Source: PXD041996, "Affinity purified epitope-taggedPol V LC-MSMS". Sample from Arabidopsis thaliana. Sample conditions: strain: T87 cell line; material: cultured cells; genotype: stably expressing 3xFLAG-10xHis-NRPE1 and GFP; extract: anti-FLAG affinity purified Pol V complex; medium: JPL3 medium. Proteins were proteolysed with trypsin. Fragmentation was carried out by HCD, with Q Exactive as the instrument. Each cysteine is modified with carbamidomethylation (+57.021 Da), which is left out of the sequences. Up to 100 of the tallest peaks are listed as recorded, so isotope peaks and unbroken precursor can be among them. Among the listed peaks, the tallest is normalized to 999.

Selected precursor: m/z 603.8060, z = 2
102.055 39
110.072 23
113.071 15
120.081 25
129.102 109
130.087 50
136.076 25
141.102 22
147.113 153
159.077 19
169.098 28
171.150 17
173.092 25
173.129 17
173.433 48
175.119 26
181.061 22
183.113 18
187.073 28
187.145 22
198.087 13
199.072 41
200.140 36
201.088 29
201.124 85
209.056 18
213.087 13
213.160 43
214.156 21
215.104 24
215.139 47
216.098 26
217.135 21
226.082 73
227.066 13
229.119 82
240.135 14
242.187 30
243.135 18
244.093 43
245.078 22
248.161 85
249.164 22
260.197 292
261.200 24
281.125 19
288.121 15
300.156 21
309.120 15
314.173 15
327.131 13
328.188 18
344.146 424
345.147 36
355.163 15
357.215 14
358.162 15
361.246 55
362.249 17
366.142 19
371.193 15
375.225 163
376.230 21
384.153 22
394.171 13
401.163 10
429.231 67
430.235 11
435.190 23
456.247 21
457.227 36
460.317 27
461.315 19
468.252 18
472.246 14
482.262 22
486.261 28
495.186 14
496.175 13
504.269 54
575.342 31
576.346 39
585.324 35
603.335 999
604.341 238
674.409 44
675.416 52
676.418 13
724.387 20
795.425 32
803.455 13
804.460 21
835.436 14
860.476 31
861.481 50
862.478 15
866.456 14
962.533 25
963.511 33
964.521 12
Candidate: ENPAAYETAIK
Chance of being right: 98%
Theoretical neutral mass: 1205.5928 Da | Mass error: +3.8 ppm | Matched intensity: 22% | Cleavages seen: 6 of 10 | Measured neutral mass: 1205.597 Da
Assignments: a1 = 102.055 | y1-18 = 129.102 | y1-17 = 130.087 | imm Y = 136.076 | y1 = 147.113 | a2 = 216.098 | b2-18 = 226.082 | b2-17 = 227.066 | PAA internal = 240.135 | y2-18 = 242.187 | b2 = 244.093 | y2 = 260.197 | y2 isotope = 261.200 | b4-18 = 394.171 | AAYE internal = 435.190 | y9^2+ = 482.262 | y6 = 724.387 | y7 = 795.425 | y8 = 866.456 | y9 = 963.511 | y9 isotope = 964.521